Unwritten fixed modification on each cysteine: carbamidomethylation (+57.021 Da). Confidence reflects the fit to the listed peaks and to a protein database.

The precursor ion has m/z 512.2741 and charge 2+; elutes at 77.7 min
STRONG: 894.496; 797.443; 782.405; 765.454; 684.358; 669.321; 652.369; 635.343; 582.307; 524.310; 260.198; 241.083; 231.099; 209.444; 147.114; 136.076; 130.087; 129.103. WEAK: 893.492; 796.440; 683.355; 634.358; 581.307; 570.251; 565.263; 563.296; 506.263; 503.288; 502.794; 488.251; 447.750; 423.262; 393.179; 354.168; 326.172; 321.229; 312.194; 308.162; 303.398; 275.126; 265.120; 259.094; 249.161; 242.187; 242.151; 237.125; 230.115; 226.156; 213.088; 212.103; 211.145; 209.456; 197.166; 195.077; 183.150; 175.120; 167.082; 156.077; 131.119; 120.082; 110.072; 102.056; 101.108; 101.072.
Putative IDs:
  EEIQTYIK (confidence 99%)
Mods: none | Elemental formula: C46H74N10O16 | Calculated mass: 1022.5284 Da | Error: +5.1 ppm | Intensity explained: 57% | Cleavages seen: 7 of 7 | Organism: Drosophila melanogaster
Peak assignments: imm. Q (101.07); imm. K (101.11); a1 (102.06); y1-H2O (129.10); y1-NH3 (130.09); imm. Y (136.08); y1 (147.11); int. QT-H2O (212.10); int. QT (230.12); a2 (231.10); int. TY-CO (237.13); b2-H2O (241.08); int. IQ (242.15); y2-H2O (242.19); b2 (259.09); y2 (260.20); int. TY (265.12); b3-H2O (354.17); int. QTY (393.18); y3 (423.26); y7++ (447.75); int. IQTY (506.26); y4 (524.31); y5-H2O (634.36); y5-NH3 (635.34); y5 (652.37); y6 (765.45); y7 (894.50)
Apparently also in the isolation window: KPLTPYFR, charge 2, m/z 511.30; its peaks: y1 (175.12); b2 (226.16); y4 (582.31); y5 (683.36); y6 (796.44); y7 (893.49)

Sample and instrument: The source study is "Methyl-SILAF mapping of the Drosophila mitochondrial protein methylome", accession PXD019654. The biological source of the sample is Drosophila melanogaster. Protease for the digest: trypsin. Fragmentation technique: HCD.